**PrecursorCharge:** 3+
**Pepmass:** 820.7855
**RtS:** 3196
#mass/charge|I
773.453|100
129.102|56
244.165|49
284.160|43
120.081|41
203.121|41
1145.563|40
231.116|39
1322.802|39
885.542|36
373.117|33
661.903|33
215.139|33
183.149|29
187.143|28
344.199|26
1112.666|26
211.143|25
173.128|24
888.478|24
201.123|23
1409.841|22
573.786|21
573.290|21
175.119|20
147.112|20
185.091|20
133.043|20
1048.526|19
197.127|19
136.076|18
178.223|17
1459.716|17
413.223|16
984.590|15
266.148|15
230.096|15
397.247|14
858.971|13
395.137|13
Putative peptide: LTSLTDLC(cam)FSPIQVAEIKSLPK (confidence 0.90)
Chemical formula: C111H186N26O34S
Monoisotopic mass: 2459.3345 Da
Precursor mass error: +0.0 ppm
Backbone bonds with an ion: 8 of 21
Neutral mass: 2459.335 Da
Fragment assignments: 147.112: y1, 244.165: y2, 885.542: y8, 1112.666: y10, 1322.802: y12, 661.903: y12^2, 1409.841: y13, 858.971: y15^2, 215.139: b2, 129.102: y1-18, 197.127: b2-18, 284.160: b3-18, 397.247: b4-18, 1459.716: b13-17, 187.143: a2, 395.137: int C(cam)FS, 120.081: Imm-F, 133.043: Imm-C(cam)

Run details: Experimental condition: run type: standard. The fragments were produced by HCD. Source: synthetic peptides.